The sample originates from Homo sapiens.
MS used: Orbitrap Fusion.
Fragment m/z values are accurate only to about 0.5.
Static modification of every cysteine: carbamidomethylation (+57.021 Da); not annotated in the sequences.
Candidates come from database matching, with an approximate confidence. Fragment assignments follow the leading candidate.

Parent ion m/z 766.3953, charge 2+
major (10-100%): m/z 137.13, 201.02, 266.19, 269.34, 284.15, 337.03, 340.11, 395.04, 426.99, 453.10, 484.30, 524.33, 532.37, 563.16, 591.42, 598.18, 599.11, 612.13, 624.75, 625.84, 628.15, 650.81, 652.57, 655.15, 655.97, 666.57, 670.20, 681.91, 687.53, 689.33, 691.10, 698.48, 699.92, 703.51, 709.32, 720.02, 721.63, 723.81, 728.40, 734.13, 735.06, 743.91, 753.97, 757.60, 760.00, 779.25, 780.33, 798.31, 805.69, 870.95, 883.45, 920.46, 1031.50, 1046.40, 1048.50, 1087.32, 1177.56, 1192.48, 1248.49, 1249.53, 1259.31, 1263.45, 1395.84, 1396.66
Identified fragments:
y1-H2O 137.13
y12 2+ 698.48
b11 1263.45
prec-H2O 2+ 757.60
y11 1248.49
y8 920.46
b7 798.31
y10 1177.56
b4 484.30
y9-NH3 1031.50
b12 2+ or y12-H2O 2+ 689.33
b10 1192.48
y6 734.13
b7-H2O 780.33
y5 598.18
b2-H2O 266.19
y9 1048.50
b5 612.13
y3 340.11
b2 284.15
b9 2+ 532.37
y11 2+ 624.75
b3-H2O 337.03
b9-NH3 1046.40
b6-H2O 709.32
Matches:
1. K[+8.0142]FAEQDAK[+8.0142]EEANK[+8.0142], 99%
PTMs: a heavy SILAC label on K1, a heavy SILAC label on K8 and a heavy SILAC label on K13; Chemical formula: C46[13C]18H102N12[15N]6O24; Calculated mass: 1530.7740 Da; Mass error: +1.3 ppm; Intensity explained: 44%; Cleavages seen: 10 of 12; Protein match: Peptidyl-prolyl cis-trans isomerase FKBP5 (FKBP5, Q13451); Protein's organism: Homo sapiens